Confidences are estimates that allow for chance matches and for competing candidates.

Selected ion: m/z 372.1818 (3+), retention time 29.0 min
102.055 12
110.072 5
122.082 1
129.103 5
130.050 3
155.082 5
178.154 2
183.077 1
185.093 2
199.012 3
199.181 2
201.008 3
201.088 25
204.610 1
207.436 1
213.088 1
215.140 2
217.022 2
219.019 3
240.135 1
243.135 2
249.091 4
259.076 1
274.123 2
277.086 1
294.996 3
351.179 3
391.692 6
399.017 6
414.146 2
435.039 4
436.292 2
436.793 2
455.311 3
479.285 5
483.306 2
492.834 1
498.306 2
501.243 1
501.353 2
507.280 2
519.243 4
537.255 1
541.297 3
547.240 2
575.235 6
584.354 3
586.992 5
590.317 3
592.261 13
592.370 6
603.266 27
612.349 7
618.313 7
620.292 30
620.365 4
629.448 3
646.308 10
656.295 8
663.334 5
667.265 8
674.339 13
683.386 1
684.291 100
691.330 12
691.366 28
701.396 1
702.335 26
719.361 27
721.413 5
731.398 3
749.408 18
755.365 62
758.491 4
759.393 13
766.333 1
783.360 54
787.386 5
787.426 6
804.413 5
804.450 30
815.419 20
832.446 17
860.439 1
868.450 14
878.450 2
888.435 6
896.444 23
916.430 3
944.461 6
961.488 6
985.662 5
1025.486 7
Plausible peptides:
1. M(+15.99)EHNRVLEA	almost certain
Molecular formula: C45H75N15O16S
Monoisotopic mass: 1113.5237 Da
Error: -0.1 ppm
Matched intensity: 51%
Organism: Homo sapiens
Observed mass: 1113.524 Da
Order taken from the database: M1-E2, N4-R5
Ions assigned: {"102.055": "Imm-E", "110.072": "Imm-H", "201.088": "y2-H2O", "213.088": "b2-CH4SO", "249.091": "a2", "259.076": "b2-H2O", "277.086": "b2", "414.146": "b3", "483.306": "int NRVL", "498.306": "int RVLE", "507.280": "int HNRV", "537.255": "int EHNR", "620.292": "b5-CH4SO", "656.295": "a5", "667.265": "b5-NH3", "683.386": "y6-H2O", "684.291": "b5", "701.396": "y6", "719.361": "b6-CH4SO", "755.365": "a6", "766.333": "b6-NH3", "783.360": "b6", "832.446": "b7-CH4SO", "868.450": "a7", "896.444": "b7", "961.488": "b8-CH4SO", "1025.486": "b8"}

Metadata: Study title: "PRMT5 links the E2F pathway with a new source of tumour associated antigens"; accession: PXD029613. Source organism: Homo sapiens. Experimental condition: strain: HCT116; material: colon cancer cells. Peptides analyzed as is, no protease digest. Mass spectrometer used: Orbitrap Fusion Lumos.